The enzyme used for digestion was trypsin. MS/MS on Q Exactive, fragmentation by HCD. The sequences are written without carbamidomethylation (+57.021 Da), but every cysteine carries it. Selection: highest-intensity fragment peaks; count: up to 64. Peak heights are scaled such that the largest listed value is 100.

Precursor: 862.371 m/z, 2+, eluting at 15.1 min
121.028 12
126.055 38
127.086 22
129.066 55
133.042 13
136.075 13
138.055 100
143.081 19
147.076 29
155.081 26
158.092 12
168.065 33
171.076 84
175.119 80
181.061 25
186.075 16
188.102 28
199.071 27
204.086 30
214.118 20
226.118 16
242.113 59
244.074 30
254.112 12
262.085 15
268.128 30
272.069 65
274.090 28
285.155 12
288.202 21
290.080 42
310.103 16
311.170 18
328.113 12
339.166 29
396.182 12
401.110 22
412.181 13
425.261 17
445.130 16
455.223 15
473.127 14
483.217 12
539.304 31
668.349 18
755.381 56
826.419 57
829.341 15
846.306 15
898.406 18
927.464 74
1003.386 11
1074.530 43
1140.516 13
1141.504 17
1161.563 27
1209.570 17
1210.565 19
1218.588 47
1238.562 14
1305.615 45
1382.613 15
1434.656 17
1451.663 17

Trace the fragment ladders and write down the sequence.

The precursor at m/z 862.371 with charge 2+ has a neutral mass of 1722.727 Da.

y series, read from the C-terminus, beginning at water plus a proton (19.018):
y1 175.119: +156.101 = R
y2 288.202: +113.083 = L/I
y3 425.261: +137.059 = H
y4 539.304: +114.043 = N
y5 668.349: +129.045 = E
y6 755.381: +87.032 = S
y7 826.419: +71.038 = A
y8 927.464: +101.045 = T
y9 1074.530: +147.066 = F
y10 1161.563: +87.033 = S
y11 1218.588: +57.025 = G
y12 1305.615: +87.027 = S
y13 1434.656: +129.041 = E
Beyond the last y ion, up to the whole peptide (MH+): 289.08 = possibly C(+57.02) + E (order not shown)

From these steps alone: [289.08]ESGSFTASENHLR. Any L could be I.

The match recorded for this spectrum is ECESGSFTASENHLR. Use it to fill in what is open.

- EC(cam): calculated 289.073, observed 289.08
Calculated mass 1722.727 Da; observed 1722.727 Da.

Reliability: 0.99
Labelled peaks:
- immonium C(cam), 133.042
- y1-NH3, 158.092
- y1, 175.119
- a2, 262.085
- b2-H2O, 272.069
- y2, 288.202
- b2, 290.080
- b3-H2O, 401.110
- y3, 425.261
- y4, 539.304
- y5, 668.349
- y6, 755.381
- y7, 826.419
- y8, 927.464
- y9, 1074.530
- y10, 1161.563
- y11, 1218.588
- y12, 1305.615
- y13, 1434.656